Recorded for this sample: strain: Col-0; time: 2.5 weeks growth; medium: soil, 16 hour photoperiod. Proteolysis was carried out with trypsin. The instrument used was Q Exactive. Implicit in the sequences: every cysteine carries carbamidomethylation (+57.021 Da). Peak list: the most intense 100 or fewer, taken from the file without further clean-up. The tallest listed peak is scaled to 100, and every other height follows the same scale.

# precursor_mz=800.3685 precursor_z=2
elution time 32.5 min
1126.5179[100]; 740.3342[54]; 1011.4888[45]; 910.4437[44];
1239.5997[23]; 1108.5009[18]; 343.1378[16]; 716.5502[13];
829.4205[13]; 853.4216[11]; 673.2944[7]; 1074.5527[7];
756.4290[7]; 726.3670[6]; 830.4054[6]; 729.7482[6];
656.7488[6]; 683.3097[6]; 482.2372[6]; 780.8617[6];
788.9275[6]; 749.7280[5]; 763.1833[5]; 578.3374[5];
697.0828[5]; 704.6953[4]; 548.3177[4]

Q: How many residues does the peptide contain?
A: It has 16 residues.

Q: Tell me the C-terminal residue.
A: Arginine, written R.

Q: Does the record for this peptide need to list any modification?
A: None to report.

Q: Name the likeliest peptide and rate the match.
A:
1) ASDSIDTGIGNSYGSR	99%

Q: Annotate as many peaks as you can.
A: 482.2372 (y4+), 683.3097 (y6+), 740.3342 (y7+), 853.4216 (y8+), 910.4437 (y9+), 1011.4888 (y10+), 1126.5179 (y11+), 1239.5997 (y12+), 1108.5009 (y11-H2O+)

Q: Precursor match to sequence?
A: The calculated value is m/z 800.3659, and the resulting error is +3.3 ppm.

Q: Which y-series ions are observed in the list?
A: y4, y6, y7, y8, y9, y10, y11 and y12.

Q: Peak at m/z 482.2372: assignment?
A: Identity of m/z 482.2372: y4+ - the last 4 residues (YGSR), charge 1+.